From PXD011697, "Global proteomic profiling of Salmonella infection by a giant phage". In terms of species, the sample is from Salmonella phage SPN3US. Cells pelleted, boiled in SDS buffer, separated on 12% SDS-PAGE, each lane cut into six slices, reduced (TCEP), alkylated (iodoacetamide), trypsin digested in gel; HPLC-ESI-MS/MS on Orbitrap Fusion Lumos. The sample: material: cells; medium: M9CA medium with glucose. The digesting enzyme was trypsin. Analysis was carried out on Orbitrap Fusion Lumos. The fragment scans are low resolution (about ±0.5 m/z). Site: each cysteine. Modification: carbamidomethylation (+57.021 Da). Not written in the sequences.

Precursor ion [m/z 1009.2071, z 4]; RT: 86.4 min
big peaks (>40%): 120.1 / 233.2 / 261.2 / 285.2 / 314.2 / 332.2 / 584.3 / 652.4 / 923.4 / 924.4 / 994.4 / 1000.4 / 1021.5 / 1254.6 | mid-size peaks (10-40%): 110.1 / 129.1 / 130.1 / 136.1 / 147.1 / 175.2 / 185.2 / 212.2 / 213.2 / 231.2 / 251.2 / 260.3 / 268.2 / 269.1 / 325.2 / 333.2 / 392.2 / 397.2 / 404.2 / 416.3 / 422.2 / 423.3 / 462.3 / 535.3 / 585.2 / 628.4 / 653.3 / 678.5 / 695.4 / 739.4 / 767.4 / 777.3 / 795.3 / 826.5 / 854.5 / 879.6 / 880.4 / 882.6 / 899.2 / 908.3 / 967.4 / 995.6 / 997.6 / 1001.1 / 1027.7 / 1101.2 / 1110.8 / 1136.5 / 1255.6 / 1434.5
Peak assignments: 147.1 -> y1 +K, 392.2 -> y4 +SAS, 652.4 -> y6 +PY, 739.4 -> y7 +S, 923.4 -> y9 +PS, 462.3 -> y9++, 994.4 -> y10 +A, 1254.6 -> y12 +PY, 678.5 -> y13++ +T, 285.2 -> b2 +FH, 422.2 -> b3 +H, 535.3 -> b4 +I, 268.2 -> b4++, 967.4 -> b8, 1027.7 -> b18++, 1101.2 -> b19++ +F, 129.1 -> y1-H2O, 404.2 -> b3-H2O, 826.5 -> b14++ or y8, 110.1 -> imm H, 120.1 -> imm F, 136.1 -> imm Y, 653.3 -> y6 isotope, 924.4 -> y9 isotope, 995.6 -> y10 isotope, 1255.6 -> y12 isotope
Best candidate: FHHISTDEVYGDLHTADDFFTETTPYAPSSPYSASK
How sure: very likely, 90%
Mods: none
Formula: C182H253N43O62
Precursor mass error: +0.7 ppm
Matched intensity: 46%
Backbone bonds with an ion: 14 of 35
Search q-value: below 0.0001
Observed mass: 4032.799 Da